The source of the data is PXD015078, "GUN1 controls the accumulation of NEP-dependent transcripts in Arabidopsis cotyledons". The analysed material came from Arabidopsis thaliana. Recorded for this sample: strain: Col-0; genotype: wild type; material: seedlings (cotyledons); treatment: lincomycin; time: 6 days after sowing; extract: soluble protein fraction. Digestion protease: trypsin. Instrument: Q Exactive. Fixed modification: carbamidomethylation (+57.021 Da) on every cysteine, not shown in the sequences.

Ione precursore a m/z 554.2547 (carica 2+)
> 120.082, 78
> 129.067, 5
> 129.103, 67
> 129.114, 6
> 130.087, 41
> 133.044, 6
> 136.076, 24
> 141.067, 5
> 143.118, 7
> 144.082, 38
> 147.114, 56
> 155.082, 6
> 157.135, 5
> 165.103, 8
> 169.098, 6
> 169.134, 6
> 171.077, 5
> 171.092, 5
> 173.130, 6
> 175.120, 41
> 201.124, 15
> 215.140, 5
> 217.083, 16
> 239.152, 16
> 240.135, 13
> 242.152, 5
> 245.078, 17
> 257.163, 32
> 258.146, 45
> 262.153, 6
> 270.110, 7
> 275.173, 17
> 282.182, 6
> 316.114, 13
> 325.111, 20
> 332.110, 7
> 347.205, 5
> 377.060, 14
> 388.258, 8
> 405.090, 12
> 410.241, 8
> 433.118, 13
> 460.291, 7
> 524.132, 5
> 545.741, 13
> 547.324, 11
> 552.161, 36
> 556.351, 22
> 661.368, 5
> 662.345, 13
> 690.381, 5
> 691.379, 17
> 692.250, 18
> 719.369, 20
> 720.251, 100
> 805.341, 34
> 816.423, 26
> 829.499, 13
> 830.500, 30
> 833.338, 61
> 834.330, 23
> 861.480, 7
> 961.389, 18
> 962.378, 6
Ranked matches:
* M(+15.99)D(-18.01)CFPALQK	0.90
Modified residues: oxidation on M1 and dehydration on D2; Formula: C48H74N12O14S2; Theoretical neutral mass: 1106.4889 Da; Bond coverage: 5 of 8; Taxon: Arabidopsis thaliana; Precursor neutral mass: 1106.495 Da; Residues whose order the peaks leave open: M1-C3, P5-A6
Ions assigned: imm F at 120.082, y1-H2O+ at 129.103, y1-NH3+ at 130.087, imm C(cam) at 133.044, y1+ at 147.114, int(PA) at 169.098, int(LQ) at 242.152, y2-H2O+ at 257.163, y2-NH3+ at 258.146, y2+ at 275.173, int(PAL) at 282.182, y3+ at 388.258, b3+ at 405.090, int(PALQ) at 410.241, precursor-NH3++ at 545.741, b4+ at 552.161, y5+ at 556.351, b6+ at 720.251, a7+ at 805.341, b7+ at 833.338, b8+ at 961.389